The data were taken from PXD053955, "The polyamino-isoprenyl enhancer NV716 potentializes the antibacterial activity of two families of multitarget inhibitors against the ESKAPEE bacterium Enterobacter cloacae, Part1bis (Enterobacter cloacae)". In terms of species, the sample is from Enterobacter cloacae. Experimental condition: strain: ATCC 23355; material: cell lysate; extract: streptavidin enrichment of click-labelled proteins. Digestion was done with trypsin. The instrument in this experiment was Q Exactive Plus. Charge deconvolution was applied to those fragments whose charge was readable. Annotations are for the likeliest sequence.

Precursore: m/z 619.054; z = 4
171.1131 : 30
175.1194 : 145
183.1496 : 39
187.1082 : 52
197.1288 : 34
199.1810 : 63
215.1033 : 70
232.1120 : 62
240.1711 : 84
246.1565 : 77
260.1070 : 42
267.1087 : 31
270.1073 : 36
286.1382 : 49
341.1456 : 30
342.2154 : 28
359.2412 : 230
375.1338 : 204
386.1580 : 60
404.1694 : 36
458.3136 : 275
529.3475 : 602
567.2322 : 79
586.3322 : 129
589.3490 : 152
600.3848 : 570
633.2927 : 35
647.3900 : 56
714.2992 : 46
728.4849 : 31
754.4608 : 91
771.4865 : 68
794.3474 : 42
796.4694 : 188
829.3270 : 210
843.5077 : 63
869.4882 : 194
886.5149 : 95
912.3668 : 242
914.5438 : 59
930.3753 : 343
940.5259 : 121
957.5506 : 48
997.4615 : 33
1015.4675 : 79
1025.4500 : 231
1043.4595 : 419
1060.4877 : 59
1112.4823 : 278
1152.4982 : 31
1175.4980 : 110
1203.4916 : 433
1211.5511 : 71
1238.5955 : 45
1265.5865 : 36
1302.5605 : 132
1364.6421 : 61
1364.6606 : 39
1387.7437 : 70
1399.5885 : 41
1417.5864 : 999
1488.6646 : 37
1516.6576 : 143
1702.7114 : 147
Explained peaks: 175.1194 y1; 246.1565 y2; 359.2412 y3; 458.3136 y4; 529.3475 y5; 600.3848 y6; 771.4865 y7; 886.5149 y8; 957.5506 y9; 586.3322 y11++; 267.1087 b2; 404.1694 b3; 567.2322 b4; 714.2992 b5; 829.3270 b6; 930.3753 b7; 1043.4595 b8; 1203.4916 b9; 1302.5605 b10; 1417.5864 b11; 1516.6576 b12; 794.3474 b13++; 1702.7114 b14; 342.2154 y3-NH3; 754.4608 y7-NH3; 869.4882 y8-NH3; 940.5259 y9-NH3; 386.1580 b3-H2O; 912.3668 b7-H2O; 1025.4500 b8-H2O; 1399.5885 b11-H2O; 1015.4675 a8; 1175.4980 a9; 1488.6646 a12; 171.1131 internal VA; 187.1082 internal VD-CO; 215.1033 internal VD; 232.1120 internal C[+57.0215]V-CO; 260.1070 internal C[+57.0215]V; 286.1382 internal DVA; 375.1338 internal C[+57.0215]VD
Candidates: {"HEHYFDTLC[+57.0215]VDVADK[+43.0058]AAVLAR": "90%"}
Modified residues: carbamidomethylation on C9 and carbamylation on K15 | Formula: C108H165N31O34S | Calculated monoisotopic mass: 2472.1856 Da | Protein match: Glycine dehydrogenase (decarboxylating) (gcvP, A0A7H8UD56) | Species: Enterobacter cloacae | Measured neutral mass: 2472.187 Da | Order not shown by the fragments: H1-E2